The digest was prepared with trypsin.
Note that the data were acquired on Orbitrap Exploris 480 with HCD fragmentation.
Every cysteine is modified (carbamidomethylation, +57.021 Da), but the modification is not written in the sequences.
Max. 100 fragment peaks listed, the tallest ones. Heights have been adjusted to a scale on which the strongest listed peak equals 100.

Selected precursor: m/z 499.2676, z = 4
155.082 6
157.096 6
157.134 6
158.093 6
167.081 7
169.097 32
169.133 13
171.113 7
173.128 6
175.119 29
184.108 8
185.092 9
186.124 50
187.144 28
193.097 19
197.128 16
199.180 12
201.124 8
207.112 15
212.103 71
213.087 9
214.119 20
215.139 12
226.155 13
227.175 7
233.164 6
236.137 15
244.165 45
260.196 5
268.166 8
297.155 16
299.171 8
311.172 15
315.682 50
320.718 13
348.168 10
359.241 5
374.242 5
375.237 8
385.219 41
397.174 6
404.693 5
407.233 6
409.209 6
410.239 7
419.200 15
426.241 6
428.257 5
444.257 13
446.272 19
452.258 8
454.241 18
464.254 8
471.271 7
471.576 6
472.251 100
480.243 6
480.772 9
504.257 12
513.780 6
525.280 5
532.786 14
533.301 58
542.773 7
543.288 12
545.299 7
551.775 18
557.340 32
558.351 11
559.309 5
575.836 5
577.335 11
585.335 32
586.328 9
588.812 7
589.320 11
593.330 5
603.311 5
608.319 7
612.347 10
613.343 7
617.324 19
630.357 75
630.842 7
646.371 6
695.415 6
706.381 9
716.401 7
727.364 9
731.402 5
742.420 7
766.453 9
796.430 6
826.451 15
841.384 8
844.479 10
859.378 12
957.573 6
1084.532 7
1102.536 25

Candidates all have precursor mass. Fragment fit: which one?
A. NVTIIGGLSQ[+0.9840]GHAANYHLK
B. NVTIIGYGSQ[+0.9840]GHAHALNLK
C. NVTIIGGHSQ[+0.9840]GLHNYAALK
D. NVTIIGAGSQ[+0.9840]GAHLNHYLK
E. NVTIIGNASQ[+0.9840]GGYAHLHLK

B, sequence NVTIIGYGSQ[+0.9840]GHAHALNLK. b and y ion matches: 4 for A, 14 for B, 4 for C, 4 for D and 4 for E.

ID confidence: 98%
Assigned peaks: {"260.196": "y2", "374.242": "y3", "244.165": "y4²⁺", "558.351": "y5", "695.415": "y6", "766.453": "y7", "452.258": "y8²⁺", "480.772": "y9²⁺", "545.299": "y10²⁺", "588.812": "y11²⁺", "617.324": "y12²⁺", "727.364": "y14²⁺", "214.119": "b2", "428.257": "b4", "472.251": "y9-NH3²⁺", "608.319": "y12-H2O²⁺", "297.155": "b3-H2O", "410.239": "b4-H2O", "186.124": "a2", "299.171": "int ALN"}